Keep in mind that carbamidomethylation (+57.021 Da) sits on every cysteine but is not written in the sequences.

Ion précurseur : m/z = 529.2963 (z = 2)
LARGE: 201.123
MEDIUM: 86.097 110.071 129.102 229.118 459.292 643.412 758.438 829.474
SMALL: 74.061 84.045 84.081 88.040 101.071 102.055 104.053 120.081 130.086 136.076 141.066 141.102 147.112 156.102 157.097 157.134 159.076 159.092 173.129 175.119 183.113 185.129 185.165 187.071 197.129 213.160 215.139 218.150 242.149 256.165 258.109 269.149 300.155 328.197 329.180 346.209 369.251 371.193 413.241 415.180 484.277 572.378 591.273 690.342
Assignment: DLADALLQAK (confidence 0.99)
Elemental formula: C46H80N12O16; Calculated monoisotopic mass: 1056.5815 Da; Mass error: -3.3 ppm; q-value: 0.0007; Source protein: Steroid 21-hydroxylase (NEMVEDRAFT_v1g164939, A7S0I4); Location: 238-247; Measured neutral mass: 1056.578 Da
Peak identities:
y1	147.11
y2	218.15
y3	346.21
y4	459.29
y5	572.38
y6	643.41
y7	758.44
y8	829.47
b2	229.12
b3	300.16
b4	415.18
y1-H2O	129.10
y1-NH3	130.09
y3-H2O	328.20
y3-NH3	329.18
a1	88.04
a2	201.12
internal LA-CO	157.13
internal AD-CO	159.08
internal LA	185.13
internal AD	187.07
internal LQ	242.15
internal ADA	258.11
internal LADA	371.19
internal DALL	413.24
imm(Q-NH3)	84.05
imm(K-NH3)	84.08
imm(L/I)	86.10
imm(Q)	101.07

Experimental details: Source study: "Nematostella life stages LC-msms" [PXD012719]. The sample material stems from Nematostella vectensis. The protein sample was treated with trypsin for digestion. Mass spectrometer: Q Exactive. These are deconvoluted peaks, so an ion of higher charge, the precursor included, can appear at its 1+ m/z.